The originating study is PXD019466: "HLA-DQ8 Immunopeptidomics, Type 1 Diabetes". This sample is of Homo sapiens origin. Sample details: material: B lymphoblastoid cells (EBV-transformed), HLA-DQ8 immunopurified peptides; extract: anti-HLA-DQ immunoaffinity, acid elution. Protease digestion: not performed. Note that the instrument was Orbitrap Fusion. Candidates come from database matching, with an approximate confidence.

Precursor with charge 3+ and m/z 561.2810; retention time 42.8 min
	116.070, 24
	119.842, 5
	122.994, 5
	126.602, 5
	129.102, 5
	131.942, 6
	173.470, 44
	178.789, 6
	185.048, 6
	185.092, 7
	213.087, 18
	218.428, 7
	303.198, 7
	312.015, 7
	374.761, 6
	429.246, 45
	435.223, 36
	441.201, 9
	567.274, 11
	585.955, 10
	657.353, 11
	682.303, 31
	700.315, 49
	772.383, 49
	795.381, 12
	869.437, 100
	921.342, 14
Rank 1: DPEKETIPDIDPNAK
Confidence in the match: 0.90
Modifications: none | Calculated mass: 1680.8206 Da | Share of listed intensity explained: 70% | Bonds covered: 6 of 14 | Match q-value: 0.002 | From protein: Coatomer subunit alpha (COPA, P53621) | Location: 779-793
Fragment ions: y1-H2O = 129.10, a2 = 185.09, b2 = 213.09, y4 = 429.25, y8^2 = 435.22, int PDID = 441.20, y6 = 657.35, b6-H2O = 682.30, b6 = 700.32, y7 = 772.38, b7-H2O = 795.38, y8 = 869.44